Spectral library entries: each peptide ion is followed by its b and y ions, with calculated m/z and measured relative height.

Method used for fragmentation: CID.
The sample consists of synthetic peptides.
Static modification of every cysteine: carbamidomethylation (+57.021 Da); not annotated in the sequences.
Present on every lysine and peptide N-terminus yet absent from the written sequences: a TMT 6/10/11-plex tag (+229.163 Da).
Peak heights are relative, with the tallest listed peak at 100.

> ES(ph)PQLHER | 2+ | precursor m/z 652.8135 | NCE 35
277.656   2 <y4++>
304.162   7 <y2>
359.213   11 <b1>
441.220   11 <y3>
473.711   3 <y7++>
501.236   3 <b6++>
526.211   26 <b2>
554.305   14 <y4>
565.758   9 <b7++>
623.264   17 <b3>
682.363   2 <y5>
751.323   4 <b4>
779.416   100 <y6>
864.407   7 <b5>
946.414   5 <y7>
1001.465   4 <b6>
1130.508   6 <b7>

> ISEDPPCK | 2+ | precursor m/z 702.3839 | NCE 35
343.254   3 <b1>
376.276   2 <y1>
536.306   3 <y2>
559.329   4 <b3>
633.359   4 <y3>
674.356   96 <b4>
730.412   100 <y4>
845.439   2 <y5>
1061.513   3 <y7>

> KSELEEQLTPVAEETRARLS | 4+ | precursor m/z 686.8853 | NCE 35
294.218   3 <b1++>
301.690   2 <y5++>
337.734   3 <b2++>
344.853   1 <y9+++>
352.214   16 <y6++>
375.235   2 <y3>
402.255   22 <b3++>
416.735   7 <y7++>
443.909   5 <y12+++>
446.272   6 <y4>
458.797   12 <b4++>
481.257   3 <y8++>
516.775   4 <y9++>
523.318   24 <b5++>
524.290   3 <y14+++>
566.309   5 <y10++>
567.304   3 <y15+++>
587.428   24 <b1>
602.373   5 <y5>
610.318   9 <y16+++>
614.836   39 <y11++>
648.013   6 <y17+++>
651.869   92 <b7++>
665.360   100 <y12++>
674.460   6 <b2>
703.421   3 <y6>
708.411   33 <b8++>
720.038   2 <y19+++>
721.902   20 <y13++>
758.935   21 <b9++>
767.090   7 <b16+++>
785.931   19 <y14++>
790.769   4 <b17+++>
803.503   4 <b3>
807.461   3 <b10++>
832.464   5 <y7>
842.802   9 <b18+++>
850.452   22 <y15++>
856.995   16 <b11++>
880.497   2 <b19+++>
892.514   3 <b12++>
914.974   16 <y16++>
916.587   9 <b4>
957.035   12 <b13++>
961.506   1 <y8>
971.516   17 <y17++>
1021.557   7 <b14++>
1032.543   2 <y9>
1036.037   2 <y18++>
1045.629   3 <b5>
1072.080   2 <b15++>
1079.553   5 <y19++>
1174.672   3 <b6>
1228.664   1 <y11>
1302.731   1 <b7>
1415.815   1 <b8>
1516.862   2 <b9>

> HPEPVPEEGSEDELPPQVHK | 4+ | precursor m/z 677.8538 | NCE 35
345.692   4 <b4++>
367.229   5 <b1>
376.276   1 <y1>
395.226   8 <b5++>
467.787   26 <y6++>
508.274   1 <b7++>
513.335   2 <y2>
524.329   3 <y7++>
572.795   4 <b8++>
588.851   2 <y8++>
593.324   11 <b3>
601.306   3 <b9++>
640.656   100 <y15+++>
644.822   3 <b10++>
646.364   12 <y9++>
706.030   6 <y17+++>
709.344   6 <b11++>
710.885   3 <y10++>
754.401   4 <y11++>
766.857   3 <b12++>
781.395   3 <y19+++>
782.912   10 <y12++>
789.446   29 <b5>
831.378   5 <b13++>
847.433   5 <y13++>
887.920   11 <b14++>
911.955   2 <y14++>
934.567   2 <y6>
960.481   28 <y15++>
1058.542   1 <y17++>

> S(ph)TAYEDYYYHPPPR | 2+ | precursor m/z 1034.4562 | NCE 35
369.224   4 <y3>
397.169   3 <b1>
466.277   48 <y4>
569.253   7 <b3>
603.336   10 <y5>
604.280   3 <y9++>
732.317   4 <b4>
750.333   1 <y11++>
766.399   9 <y6>
861.359   10 <b5>
929.463   10 <y7>
947.400   3 <b13++>
976.386   100 <b6>
1092.526   58 <y8>
1139.450   3 <b7>
1207.553   13 <y9>
1302.513   4 <b8>
1336.596   8 <y10>
1465.576   6 <b9>
1499.659   7 <y11>
1570.696   5 <y12>
1602.635   26 <b10>
1671.744   6 <y13>
1699.688   1 <b11>
1796.741   4 <b12>

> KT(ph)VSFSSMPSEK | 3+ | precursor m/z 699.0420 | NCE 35
294.218   5 <b1++>
345.205   11 <y4++>
376.276   31 <y1>
384.725   20 <b2++>
410.725   2 <y5++>
434.259   23 <b3++>
454.241   3 <y6++>
477.775   8 <b4++>
497.757   2 <y7++>
505.318   10 <y2>
551.309   10 <b5++>
571.292   11 <y8++>
587.428   9 <b1>
592.350   9 <y3>
594.825   7 <b6++>
614.808   26 <y9++>
638.341   10 <b7++>
664.342   15 <y10++>
689.403   100 <y4>
703.861   3 <b8++>
752.388   8 <b9++>
754.849   12 <y11++>
768.442   2 <b2>
795.904   5 <b10++>
820.444   11 <y5>
860.425   12 <b11++>
867.510   4 <b3>
907.476   13 <y6>
954.543   1 <b4>
994.508   12 <y7>
1141.576   10 <y8>
1228.608   22 <y9>
1327.677   11 <y10>
1406.715   1 <b8>

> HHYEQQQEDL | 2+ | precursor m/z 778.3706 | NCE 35
367.229   5 <b1>
462.730   2 <b5++>
504.230   11 <y4>
590.788   34 <b7++>
632.289   4 <y5>
655.310   56 <b8++>
667.351   9 <b3>
712.823   100 <b9++>
760.347   37 <y6>
796.394   15 <b4>
889.390   2 <y7>
924.453   14 <b5>
1052.453   16 <y8>
1180.570   2 <b7>
1189.512   5 <y9>

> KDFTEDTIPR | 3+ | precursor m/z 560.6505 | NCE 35
175.119   1 <y1>
272.172   5 <y2>
294.218   3 <b1++>
351.731   50 <b2++>
425.265   5 <b3++>
475.789   2 <b4++>
486.303   39 <y4>
540.310   4 <b5++>
597.824   100 <b6++>
601.330   4 <y5>
648.348   12 <b7++>
704.890   5 <b8++>
730.373   2 <y6>
753.416   4 <b9++>
831.421   3 <y7>
978.489   11 <y8>
1093.516   1 <y9>

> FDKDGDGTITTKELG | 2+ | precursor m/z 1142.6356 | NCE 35
377.239   1 <b1>
492.266   13 <b2>
647.838   3 <b8++>
660.864   2 <y11++>
675.424   9 <y4>
718.378   2 <y12++>
754.904   1 <b10++>
776.472   15 <y5>
805.427   2 <b11++>
849.523   11 <b3>
877.519   17 <y6>
897.006   57 <y13++>
954.520   16 <y14++>
964.550   100 <b4>
984.056   15 <b12++>
990.603   5 <y7>
1021.572   4 <b5>
1048.578   50 <b13++>
1091.651   12 <y8>
1105.120   20 <b14++>
1148.672   30 <y9>
1193.620   1 <b7>
1263.699   2 <y10>
1294.668   3 <b8>
1320.721   54 <y11>
1407.752   6 <b9>
1435.748   4 <y12>
1508.800   2 <b10>
1609.847   1 <b11>
1793.006   7 <y13>
1908.033   1 <y14>

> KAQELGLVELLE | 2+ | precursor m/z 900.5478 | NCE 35
543.340   12 <b6++>
587.428   1 <b1>
599.882   18 <b7++>
649.416   27 <b8++>
713.937   100 <b9++>
770.479   83 <b10++>
786.524   1 <b3>
827.021   29 <b11++>
915.566   3 <b4>
1028.651   3 <b5>
1085.672   2 <b6>
1198.756   4 <b7>
1297.824   4 <b8>
1426.867   2 <b9>